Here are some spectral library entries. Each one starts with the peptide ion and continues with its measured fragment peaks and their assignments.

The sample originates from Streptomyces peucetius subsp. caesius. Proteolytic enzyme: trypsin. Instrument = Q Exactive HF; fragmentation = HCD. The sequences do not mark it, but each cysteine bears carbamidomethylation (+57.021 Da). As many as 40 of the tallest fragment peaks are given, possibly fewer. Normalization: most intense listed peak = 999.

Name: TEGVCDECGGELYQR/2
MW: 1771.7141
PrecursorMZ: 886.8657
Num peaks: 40
129.102 232
133.044 202 immonium C(cam)
140.071 142
175.120 243 y1
200.103 373
203.103 465 a2
224.282 284
231.097 579 b2
270.108 96 b3-H2O
276.067 172 internal-CD
288.119 978 b3
301.499 122
303.178 236 y2
313.187 407
359.192 342 a4
361.246 114
387.190 103 b4
405.110 118 internal-CDE
412.257 148
458.262 89
466.242 332 y3
475.285 341
503.285 96
574.357 133
579.328 316 y4
609.334 100
687.434 168
708.369 92 y5
765.397 162 y6
822.408 663 y7
868.527 155
869.510 124
982.444 707 y8
1093.473 92 y9-H2O
1111.477 454 y9
1112.504 193
1226.507 646 y10
1369.514 101 y11-NH3
1386.542 999 y11
1542.636 253 y13
How sure: near certain

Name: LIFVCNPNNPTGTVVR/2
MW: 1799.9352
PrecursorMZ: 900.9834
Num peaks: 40
129.102 322
136.076 147
147.113 235
175.119 517 y1
183.150 135
199.181 411 a2
219.149 208
227.176 634 b2
254.149 210
260.198 152
275.081 191
282.146 335
301.518 155
317.218 622
374.244 400 b3
383.193 315
430.302 198
431.304 245
434.204 335
435.207 338
452.213 579
471.227 162
517.337 226
518.337 291
565.302 245
566.302 502
584.316 180
619.384 163
623.317 181
640.332 329
641.334 683
729.428 520 y7
872.486 145
882.511 294
883.484 238
957.503 139
1054.567 999 y10
1168.611 440 y11
1328.643 501 y12
1427.703 154 y13
How sure: very likely

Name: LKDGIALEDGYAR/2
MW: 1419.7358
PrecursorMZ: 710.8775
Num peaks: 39
101.071 49
110.072 90
129.102 999
129.609 30
141.102 32
158.548 34
175.119 166 y1
189.137 33
199.180 38
200.103 64
201.123 42
211.653 34
242.186 95 b2
244.130 57 internal-KD
254.115 35
272.123 81
286.140 42 internal-DGI
301.485 35
301.521 104
329.145 88
339.205 52 b3-H2O
357.213 77 b3
392.187 32 y3-NH3
414.232 52 b4
466.242 402 y4
499.322 54 a5
527.322 43 b5
571.318 103
581.265 108 y5
598.351 43 b6
654.333 106 y12++
783.394 77
823.385 177 y7
862.419 76
894.430 536 y8
1007.503 72 y9
1064.534 233 y10
1179.561 456 y11
1196.622 37
How sure: near certain

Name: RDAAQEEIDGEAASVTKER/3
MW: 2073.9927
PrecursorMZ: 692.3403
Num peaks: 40
143.082 219 internal-AA
173.056 124 internal-DG
175.119 612 y1
187.072 185 internal-DA
197.129 140
212.103 144 internal-AAS-H2O
215.139 135
223.109 375
226.106 127
230.114 234 internal-AAS
241.083 155
251.104 120
302.101 163 internal-DGE
360.207 133 y6++
414.207 301 b4
431.243 226 y8++
489.258 340
533.304 488 y4
542.267 541 b5
604.289 273
632.374 252 y5
671.312 490 b6
719.406 723 y6
733.327 278
790.444 653 y7
800.353 999 b7
861.480 606 y8
889.414 319
913.436 309 b8
984.435 127
990.471 613
1028.479 297
1047.535 343 y10
1085.488 248 b10
1153.548 137
1162.573 557 y11
1168.567 122
1214.533 259 b11
1240.571 161
1241.568 166
How sure: near certain